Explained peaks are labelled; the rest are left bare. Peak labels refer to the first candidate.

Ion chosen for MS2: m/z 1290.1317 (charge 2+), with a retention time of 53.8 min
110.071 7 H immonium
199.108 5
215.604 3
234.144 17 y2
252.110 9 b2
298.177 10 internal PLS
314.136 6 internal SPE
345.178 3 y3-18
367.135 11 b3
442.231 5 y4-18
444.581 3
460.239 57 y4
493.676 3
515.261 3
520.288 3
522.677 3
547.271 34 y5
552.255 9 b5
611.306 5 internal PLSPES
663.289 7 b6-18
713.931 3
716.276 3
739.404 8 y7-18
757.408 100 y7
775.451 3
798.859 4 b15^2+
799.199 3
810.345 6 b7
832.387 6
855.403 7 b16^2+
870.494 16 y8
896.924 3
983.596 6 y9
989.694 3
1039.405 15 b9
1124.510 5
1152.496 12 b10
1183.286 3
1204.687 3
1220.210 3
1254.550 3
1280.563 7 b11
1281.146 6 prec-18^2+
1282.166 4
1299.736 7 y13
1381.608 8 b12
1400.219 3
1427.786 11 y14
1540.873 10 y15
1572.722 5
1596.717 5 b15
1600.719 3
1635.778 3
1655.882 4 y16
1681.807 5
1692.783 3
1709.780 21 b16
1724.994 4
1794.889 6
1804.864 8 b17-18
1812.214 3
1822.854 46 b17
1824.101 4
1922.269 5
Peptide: HNDGKEENDIQTGSALLPLSPESK
Posterior probability: 0.99
Modified residues: none
Elemental formula: C108H175N31O42
Precursor error: -0.9 ppm
Share of listed intensity explained: 81%
Taxon: Homo sapiens
Order not shown by the fragments: H1-N2, G4-K5, G13-A15, P18-L19, P21-E22, S23-K24

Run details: Sample origin: Homo sapiens. Recorded for this sample: clinical group: histologically normal; time: adult; material: frontal cortex; extract: basic reversed-phase peptide fractionation; method: basic reversed-phase fractionation, LTQ Orbitrap Elite; fraction: 04. Peptides were generated by digestion with trypsin. The data were collected using HCD fragmentation.